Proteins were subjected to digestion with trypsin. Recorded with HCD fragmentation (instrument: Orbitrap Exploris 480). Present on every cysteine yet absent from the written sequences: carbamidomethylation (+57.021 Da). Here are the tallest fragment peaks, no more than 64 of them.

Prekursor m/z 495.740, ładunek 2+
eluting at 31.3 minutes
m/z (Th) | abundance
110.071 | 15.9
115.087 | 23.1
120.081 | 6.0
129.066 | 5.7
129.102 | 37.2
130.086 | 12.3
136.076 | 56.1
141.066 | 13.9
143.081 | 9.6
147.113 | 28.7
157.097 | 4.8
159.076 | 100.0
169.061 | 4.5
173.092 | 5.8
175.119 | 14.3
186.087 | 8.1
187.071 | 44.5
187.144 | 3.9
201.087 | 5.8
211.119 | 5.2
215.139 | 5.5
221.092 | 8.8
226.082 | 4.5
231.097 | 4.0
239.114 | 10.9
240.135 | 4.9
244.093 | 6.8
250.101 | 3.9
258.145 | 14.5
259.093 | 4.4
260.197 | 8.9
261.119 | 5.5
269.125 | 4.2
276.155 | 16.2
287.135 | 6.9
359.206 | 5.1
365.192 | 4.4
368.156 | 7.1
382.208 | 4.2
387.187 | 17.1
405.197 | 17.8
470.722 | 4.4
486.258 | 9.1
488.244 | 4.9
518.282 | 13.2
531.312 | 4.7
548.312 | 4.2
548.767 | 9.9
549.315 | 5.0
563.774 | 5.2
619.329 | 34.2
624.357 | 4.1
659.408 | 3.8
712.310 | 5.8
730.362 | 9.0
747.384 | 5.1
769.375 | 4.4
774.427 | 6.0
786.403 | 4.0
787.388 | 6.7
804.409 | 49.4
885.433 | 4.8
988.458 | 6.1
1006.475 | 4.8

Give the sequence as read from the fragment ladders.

The 2+ precursor ion, m/z 495.740, has neutral mass 989.465 Da.

y ladder, starting at 19.018 for water plus a proton, read from the C-terminus:
y1 147.113: +128.095 = K
y2 276.155: +129.042 = E
y3 405.197: +129.042 = E
y4 518.282: +113.085 = L/I
y5 619.329: +101.047 = T
y6 747.384: +128.055 = Q
y7 804.409: +57.025 = G
Delta mass, final y ion to intact peptide (MH+): 186.06 = perhaps W, or A + D, or E + G (order unknown)

The b ladder begins at 1.007 (a proton) and is read from the N-terminus:
b 187.071: +186.064 = perhaps W, or A + D, or E + G (order unknown)
b 244.093: +57.022 = G

Sequence with mass gaps: [186.064 Da]GQTLEEK. Each L may be isoleucine.

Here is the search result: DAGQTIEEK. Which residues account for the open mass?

DA weighs 186.064, for the gap of 186.064.
Its calculated mass is 989.467 Da, and the precursor gives 989.465.

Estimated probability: 0.99
What each peak is: 129.066 int AG, 129.102 y1-H2O, 130.086 y1-NH3, 147.113 y1, 159.076 a2, 169.061 b2-H2O, 186.087 int GQ, 187.071 b2, 187.144 int TI-CO, 215.139 int TI, 226.082 b3-H2O, 231.097 int EE-CO, 244.093 b3, 258.145 y2-H2O, 259.093 int EE, 269.125 int GQT-H2O, 276.155 y2, 287.135 int GQT, 365.192 y6-H2O++, 387.187 y3-H2O, 405.197 y3, 518.282 y4, 619.329 y5, 730.362 y6-NH3, 747.384 y6, 786.403 y7-H2O, 787.388 y7-NH3, 804.409 y7